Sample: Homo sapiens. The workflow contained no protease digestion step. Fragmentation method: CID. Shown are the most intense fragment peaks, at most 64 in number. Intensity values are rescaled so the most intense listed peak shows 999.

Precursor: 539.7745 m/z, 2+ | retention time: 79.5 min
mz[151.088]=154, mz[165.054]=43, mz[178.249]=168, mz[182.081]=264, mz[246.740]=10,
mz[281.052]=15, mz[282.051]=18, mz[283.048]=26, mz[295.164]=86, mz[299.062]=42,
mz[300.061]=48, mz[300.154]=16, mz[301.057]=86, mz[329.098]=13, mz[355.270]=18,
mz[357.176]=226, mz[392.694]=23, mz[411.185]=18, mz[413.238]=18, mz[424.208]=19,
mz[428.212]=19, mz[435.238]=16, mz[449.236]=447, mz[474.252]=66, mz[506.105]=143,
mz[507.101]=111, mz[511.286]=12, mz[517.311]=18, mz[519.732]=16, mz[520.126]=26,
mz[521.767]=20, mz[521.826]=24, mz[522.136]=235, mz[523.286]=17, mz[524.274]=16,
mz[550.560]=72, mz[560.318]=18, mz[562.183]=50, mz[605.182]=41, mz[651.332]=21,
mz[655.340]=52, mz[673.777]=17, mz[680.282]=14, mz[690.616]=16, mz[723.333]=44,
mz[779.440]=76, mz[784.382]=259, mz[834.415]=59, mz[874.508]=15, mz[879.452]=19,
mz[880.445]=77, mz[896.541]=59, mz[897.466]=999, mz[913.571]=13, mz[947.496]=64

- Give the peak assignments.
  182.081 (y1), 295.164 (y2), 424.208 (y3), 651.332 (y5), 879.452 (y7), 428.212 (b4), 655.340 (b6), 784.382 (b7), 897.466 (b8), 411.185 (b4-NH3), 523.286 (b5-H2O), 524.274 (b5-NH3), 880.445 (b8-NH3), 300.154 (ADL internal), 357.176 (INE internal), 413.238 (ADLI internal)

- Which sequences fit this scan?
  QADLINELY
P(correct): 98%
Other contenders: none